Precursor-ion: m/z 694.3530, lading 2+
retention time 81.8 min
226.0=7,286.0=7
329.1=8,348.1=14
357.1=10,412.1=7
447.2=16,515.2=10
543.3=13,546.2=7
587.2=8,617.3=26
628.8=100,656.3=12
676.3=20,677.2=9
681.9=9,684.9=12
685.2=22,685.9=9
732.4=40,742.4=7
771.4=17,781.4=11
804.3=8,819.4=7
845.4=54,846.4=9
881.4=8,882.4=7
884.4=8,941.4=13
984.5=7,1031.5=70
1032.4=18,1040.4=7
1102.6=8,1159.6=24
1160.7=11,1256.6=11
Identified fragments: 348.1 [y4], 447.2 [y5], 546.2 [y6], 617.3 [y7], 732.4 [y8], 845.4 [y9], 1031.5 [y10], 1102.6 [y11], 1159.6 [y12], 1256.6 [y13], 628.8 [y13++], 286.0 [b3], 357.1 [b4], 543.3 [b5], 656.3 [b6], 771.4 [b7], 941.4 [b9], 1040.4 [b10], 329.1 [a4], 515.2 [a5], 685.2 [prec-H2O++], 846.4 [y9 M+1], 1032.4 [y10 M+1], 1160.7 [y12 M+1]
Suggested sequence: MPGAWLDAVVGSGK
Match confidence: 99%
Lower-ranked matches: none
Chemical formula: C62H98N16O18S | Mass error: -3.7 ppm | Share of listed intensity explained: 79% | Observed mass: 1386.691 Da | Order taken from the database: G11-K14

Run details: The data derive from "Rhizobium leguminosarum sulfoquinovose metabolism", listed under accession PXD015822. The sample material stems from Rhizobium cf. leguminosarum. Experimental condition: material: whole cell lysate; treatment: sulfoquinovose. Proteins were proteolysed with trypsin. Instrument: LTQ Orbitrap Elite, CID. Low-resolution MS/MS; allow 0.5 m/z on fragment masses.